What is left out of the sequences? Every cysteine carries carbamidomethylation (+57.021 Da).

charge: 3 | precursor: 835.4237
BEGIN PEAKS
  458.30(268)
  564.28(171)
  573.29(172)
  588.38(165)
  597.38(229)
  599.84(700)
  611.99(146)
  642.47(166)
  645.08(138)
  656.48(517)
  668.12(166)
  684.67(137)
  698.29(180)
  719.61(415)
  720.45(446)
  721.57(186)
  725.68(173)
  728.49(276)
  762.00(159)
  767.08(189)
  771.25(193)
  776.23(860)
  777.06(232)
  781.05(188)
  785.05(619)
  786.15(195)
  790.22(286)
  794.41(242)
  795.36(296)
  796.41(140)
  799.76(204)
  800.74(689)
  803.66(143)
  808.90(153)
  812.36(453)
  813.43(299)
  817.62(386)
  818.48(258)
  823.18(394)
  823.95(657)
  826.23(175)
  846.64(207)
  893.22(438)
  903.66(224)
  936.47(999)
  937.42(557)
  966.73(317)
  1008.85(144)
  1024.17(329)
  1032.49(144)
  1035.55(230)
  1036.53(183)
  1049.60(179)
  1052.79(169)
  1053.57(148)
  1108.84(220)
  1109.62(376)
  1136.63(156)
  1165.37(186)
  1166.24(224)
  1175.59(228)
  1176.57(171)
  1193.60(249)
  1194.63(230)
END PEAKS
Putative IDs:
  APQTSHQDVAYIGSLTDFDGLLR (0.90)
Elemental formula: C110H170N30O37
Calculated monoisotopic mass: 2503.2343 Da
Backbone bonds with an ion: 11 of 22
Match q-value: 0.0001
Precursor neutral mass: 2503.249 Da
Order not fixed by the main ion series: A1-V9, T16-D17, L21-R23
Peaks accounted for:
BEGIN PEAKS
  458.30(268) y4
  564.28(171) none
  573.29(172) y5
  588.38(165) none
  597.38(229) y11 2+
  599.84(700) b11 2+
  611.99(146) none
  642.47(166) none
  645.08(138) none
  656.48(517) b12 2+
  668.12(166) none
  684.67(137) none
  698.29(180) none
  719.61(415) none
  720.45(446) y6
  721.57(186) y6 isotope
  725.68(173) none
  728.49(276) b14 2+
  762.00(159) none
  767.08(189) none
  771.25(193) y14 2+
  776.23(860) none
  777.06(232) none
  781.05(188) none
  785.05(619) b15 2+
  786.15(195) none
  790.22(286) none
  794.41(242) none
  795.36(296) none
  796.41(140) none
  799.76(204) none
  800.74(689) none
  803.66(143) none
  808.90(153) none
  812.36(453) none
  813.43(299) none
  817.62(386) none
  818.48(258) none
  823.18(394) none
  823.95(657) none
  826.23(175) none
  846.64(207) none
  893.22(438) b17 2+
  903.66(224) none
  936.47(999) y8
  937.42(557) y8 isotope
  966.73(317) b18 2+
  1008.85(144) none
  1024.17(329) b19 2+
  1032.49(144) y9-NH3
  1035.55(230) b10
  1036.53(183) b10 isotope
  1049.60(179) y9
  1052.79(169) b20 2+
  1053.57(148) none
  1108.84(220) none
  1109.62(376) none
  1136.63(156) y10
  1165.37(186) none
  1166.24(224) none
  1175.59(228) none
  1176.57(171) none
  1193.60(249) y11
  1194.63(230) y11 isotope
END PEAKS

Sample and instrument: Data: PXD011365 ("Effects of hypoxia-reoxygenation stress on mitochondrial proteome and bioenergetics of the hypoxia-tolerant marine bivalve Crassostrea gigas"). Derived from Magallana gigas. Recorded for this sample: material: gill mitochondria; extract: phosphoprotein-enriched mitochondrial proteins. Digest: trypsin. Fragment m/z values are accurate only to about 0.5.